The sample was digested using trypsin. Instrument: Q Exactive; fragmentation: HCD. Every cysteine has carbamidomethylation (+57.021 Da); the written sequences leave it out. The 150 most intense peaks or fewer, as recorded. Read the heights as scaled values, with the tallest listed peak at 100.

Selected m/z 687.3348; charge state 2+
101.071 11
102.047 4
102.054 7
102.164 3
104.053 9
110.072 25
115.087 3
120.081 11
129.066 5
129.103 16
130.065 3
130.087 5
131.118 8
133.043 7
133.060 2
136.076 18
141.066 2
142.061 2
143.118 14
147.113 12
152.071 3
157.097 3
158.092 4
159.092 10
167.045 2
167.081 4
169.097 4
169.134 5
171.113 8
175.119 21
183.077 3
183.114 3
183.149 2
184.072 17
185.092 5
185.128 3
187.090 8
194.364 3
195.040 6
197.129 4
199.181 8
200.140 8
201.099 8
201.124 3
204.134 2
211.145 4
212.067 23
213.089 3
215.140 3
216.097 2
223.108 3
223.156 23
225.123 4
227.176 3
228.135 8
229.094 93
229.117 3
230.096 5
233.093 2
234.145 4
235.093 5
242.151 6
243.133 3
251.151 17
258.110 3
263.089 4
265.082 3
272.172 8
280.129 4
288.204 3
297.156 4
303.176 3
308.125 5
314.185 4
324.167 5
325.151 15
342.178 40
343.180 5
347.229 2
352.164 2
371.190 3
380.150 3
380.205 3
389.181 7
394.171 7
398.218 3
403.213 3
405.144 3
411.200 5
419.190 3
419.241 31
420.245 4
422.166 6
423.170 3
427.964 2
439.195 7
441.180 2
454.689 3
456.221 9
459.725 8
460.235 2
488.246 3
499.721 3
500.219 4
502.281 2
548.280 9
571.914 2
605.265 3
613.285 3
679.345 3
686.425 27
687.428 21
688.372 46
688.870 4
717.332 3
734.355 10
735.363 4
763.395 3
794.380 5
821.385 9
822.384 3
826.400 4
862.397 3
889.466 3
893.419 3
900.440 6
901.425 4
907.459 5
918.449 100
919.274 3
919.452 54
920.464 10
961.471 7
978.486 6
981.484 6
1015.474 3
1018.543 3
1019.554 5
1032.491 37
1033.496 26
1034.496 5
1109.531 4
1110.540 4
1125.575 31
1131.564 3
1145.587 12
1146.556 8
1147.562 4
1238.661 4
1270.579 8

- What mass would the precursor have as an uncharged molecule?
  Taking the proton mass 1.00728 off the m/z and then multiplying by 2 gives 1372.655 Da.

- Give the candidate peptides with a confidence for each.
  NNLNPSWEPFR
How sure: 0.99

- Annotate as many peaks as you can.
  y(7)	918.45
b(2)	229.09
y(7) isotope	919.45
b(3)	342.18
y(8)	1032.49
y(3)	419.24
y(8) isotope	1033.50
b(2)-NH3	212.07
y(1)	175.12
b(3)-NH3	325.15
y(9)	1145.59
immonium F	120.08
immonium W	159.09
y(5)	734.36
y(4)	548.28
b(4)	456.22
y(6)	821.39
internal NL	228.14
internal NL-CO	200.14
y(7)++	459.73
a(2)	201.10
b(4)-NH3	439.20
immonium E	102.05
y(7)-H2O	900.44
b(3)-H2O	324.17
internal PS	185.09
b(3) isotope	343.18
b(2) isotope	230.10
y(6)++	411.20
y(8) 2nd isotope	1034.50
y(1)-NH3	158.09
y(7)-NH3	901.43
y(5) isotope	735.36
a(3)	314.19
internal PS-H2O	167.08
y(3) isotope	420.25
y(8)-NH3	1015.47
internal PS-CO	157.10
y(5)-NH3	717.33
y(6) isotope	822.38